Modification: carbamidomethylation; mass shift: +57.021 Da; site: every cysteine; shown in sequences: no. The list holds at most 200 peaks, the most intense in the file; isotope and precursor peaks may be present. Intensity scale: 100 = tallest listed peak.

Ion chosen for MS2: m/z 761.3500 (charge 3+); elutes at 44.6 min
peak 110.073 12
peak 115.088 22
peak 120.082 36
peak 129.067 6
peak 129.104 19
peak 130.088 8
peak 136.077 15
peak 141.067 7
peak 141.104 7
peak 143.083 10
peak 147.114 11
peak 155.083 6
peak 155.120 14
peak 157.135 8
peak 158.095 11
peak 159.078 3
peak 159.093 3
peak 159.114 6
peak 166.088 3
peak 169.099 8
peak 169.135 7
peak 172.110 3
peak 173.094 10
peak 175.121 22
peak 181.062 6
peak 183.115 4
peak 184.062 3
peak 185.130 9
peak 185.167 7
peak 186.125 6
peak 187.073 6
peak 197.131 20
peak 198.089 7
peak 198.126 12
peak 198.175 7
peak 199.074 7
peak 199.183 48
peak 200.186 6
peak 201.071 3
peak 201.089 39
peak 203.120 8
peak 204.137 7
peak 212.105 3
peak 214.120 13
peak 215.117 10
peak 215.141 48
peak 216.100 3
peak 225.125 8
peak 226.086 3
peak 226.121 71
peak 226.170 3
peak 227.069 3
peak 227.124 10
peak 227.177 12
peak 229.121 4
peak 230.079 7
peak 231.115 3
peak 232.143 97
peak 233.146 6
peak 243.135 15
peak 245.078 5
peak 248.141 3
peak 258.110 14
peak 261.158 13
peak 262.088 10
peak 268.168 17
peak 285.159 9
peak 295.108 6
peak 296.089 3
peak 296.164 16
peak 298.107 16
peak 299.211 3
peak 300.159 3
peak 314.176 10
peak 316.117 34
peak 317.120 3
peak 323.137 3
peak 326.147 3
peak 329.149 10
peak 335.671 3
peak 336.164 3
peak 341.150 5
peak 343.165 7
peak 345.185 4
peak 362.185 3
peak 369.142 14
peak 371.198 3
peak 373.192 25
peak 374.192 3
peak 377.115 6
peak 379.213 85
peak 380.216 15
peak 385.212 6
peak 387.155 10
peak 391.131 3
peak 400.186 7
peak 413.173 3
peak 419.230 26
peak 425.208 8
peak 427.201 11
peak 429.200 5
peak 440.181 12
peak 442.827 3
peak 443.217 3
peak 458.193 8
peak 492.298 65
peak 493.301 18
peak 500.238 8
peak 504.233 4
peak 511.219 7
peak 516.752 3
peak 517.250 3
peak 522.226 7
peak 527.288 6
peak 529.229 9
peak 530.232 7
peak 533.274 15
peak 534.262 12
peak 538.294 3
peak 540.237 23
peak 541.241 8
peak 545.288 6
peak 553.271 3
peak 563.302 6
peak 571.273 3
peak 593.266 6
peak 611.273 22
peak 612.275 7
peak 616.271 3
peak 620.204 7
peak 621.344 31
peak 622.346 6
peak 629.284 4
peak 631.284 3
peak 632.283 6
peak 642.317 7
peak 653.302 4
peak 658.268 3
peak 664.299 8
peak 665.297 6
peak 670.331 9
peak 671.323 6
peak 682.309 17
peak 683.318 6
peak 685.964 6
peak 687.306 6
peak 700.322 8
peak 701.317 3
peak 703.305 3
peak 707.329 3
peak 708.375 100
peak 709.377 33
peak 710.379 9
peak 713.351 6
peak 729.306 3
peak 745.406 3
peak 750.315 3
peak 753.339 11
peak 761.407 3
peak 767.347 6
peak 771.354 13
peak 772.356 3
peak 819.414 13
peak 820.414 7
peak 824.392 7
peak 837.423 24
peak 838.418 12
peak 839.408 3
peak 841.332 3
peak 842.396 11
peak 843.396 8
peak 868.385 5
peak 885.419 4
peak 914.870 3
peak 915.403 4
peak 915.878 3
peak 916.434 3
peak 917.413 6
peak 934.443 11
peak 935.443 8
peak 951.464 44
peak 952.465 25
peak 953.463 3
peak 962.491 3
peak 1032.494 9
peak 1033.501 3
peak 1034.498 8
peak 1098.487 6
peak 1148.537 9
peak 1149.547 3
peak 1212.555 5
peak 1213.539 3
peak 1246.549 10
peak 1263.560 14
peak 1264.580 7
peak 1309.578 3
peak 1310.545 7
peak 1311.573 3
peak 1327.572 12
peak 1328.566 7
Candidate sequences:
1) ELAEDAAAAIDNM(ox)NESELFGR (99%)
Calculated monoisotopic mass: 2281.0169 Da
Precursor error: +5.0 ppm
Share of listed intensity explained: 58%
Bond coverage: 17 of 20
Source protein: Peptidyl-prolyl cis-trans isomerase E (PPIE, Q9UNP9)
Position in protein: 55-75
Annotation:
- y_6, 708.375
- y_2, 232.143
- y_3, 379.213
- y_4, 492.298
- a_2, 215.141
- y_8, 951.464
- AE internal, 201.089
- imm. F, 120.082
- AED internal, 316.117
- y_6 isotope, 709.377
- y_5, 621.344
- y_8 isotope, 952.465
- y_7, 837.423
- b_5-H2O, 540.237
- y_1, 175.121
- b_6-H2O, 611.273
- AA-CO internal, 115.088
- y_4 isotope, 493.301
- b_7-H2O, 682.309
- AED-H2O internal, 298.107
- b_3-H2O, 296.164
- b_2, 243.135
- y_3 isotope, 380.216
- DAA internal, 258.110
- b_8, 771.354
- AAA internal, 214.120
- y_7-H2O, 819.414
- y_11, 1327.572
- b_9, 842.396
- y_1-NH3, 158.095
- y_8-NH3, 934.443
- y_2-NH3, 215.117
- AEDA internal, 387.155
- b_3, 314.176
- AA internal, 143.083
- AE-CO internal, 173.094
- NM(ox) internal, 262.088
- DAAA internal, 329.149
- y_6 2nd isotope, 710.379
- LA internal, 185.130
- AAAA internal, 285.159
- b_4-H2O, 425.208
- b_5-H2O isotope, 541.241
- LA-CO internal, 157.135
- b_9 isotope, 843.396
- b_7, 700.322
- y_8-NH3 isotope, 935.443
- b_2-H2O, 225.125
- y_9-CH4SO, 1034.498
- IDN internal, 343.165
- y_11 isotope, 1328.566
- b_9-H2O, 824.392
- y_7-H2O isotope, 820.414
- DN internal, 230.079
- b_6-H2O isotope, 612.275
- y_11-NH3, 1310.545
- y_5 isotope, 622.346
- DA internal, 187.073
- y_2 isotope, 233.146
- b_7-H2O isotope, 683.318
- DNM(ox) internal, 377.115
- y_10, 1212.555
- LAED internal, 429.200
- ED internal, 245.078
- b_6, 629.284
- ID internal, 229.121
- y_3-NH3, 362.185
- y_8 2nd isotope, 953.463
- b_8 isotope, 772.356
- b_4, 443.217
- ED-H2O internal, 227.069
- AID internal, 300.159
- AED internal isotope, 317.120
- AAID internal, 371.198
- DA-CO internal, 159.078
- M(ox)NE internal, 391.131

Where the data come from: Origin (species): Homo sapiens. MS/MS fragmentation: HCD.